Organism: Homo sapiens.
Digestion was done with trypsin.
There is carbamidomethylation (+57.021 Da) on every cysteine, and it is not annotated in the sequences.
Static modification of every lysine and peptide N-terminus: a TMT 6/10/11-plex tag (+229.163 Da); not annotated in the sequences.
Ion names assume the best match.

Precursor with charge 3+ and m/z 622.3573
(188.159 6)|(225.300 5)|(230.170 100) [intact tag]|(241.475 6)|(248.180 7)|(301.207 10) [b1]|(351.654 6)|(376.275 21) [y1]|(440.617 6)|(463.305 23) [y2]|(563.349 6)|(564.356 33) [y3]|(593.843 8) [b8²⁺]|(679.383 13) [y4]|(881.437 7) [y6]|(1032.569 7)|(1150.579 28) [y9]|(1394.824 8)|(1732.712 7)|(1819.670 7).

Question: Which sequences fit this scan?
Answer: AGKPTASDDTSK
ID confidence: confident

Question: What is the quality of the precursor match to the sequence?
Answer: Error in ppm: -0.5 (calculated m/z 622.3576).

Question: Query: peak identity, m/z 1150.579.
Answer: Peak m/z 1150.579 -> y9: the last 9 residues (PTASDDTSK), charge 1+.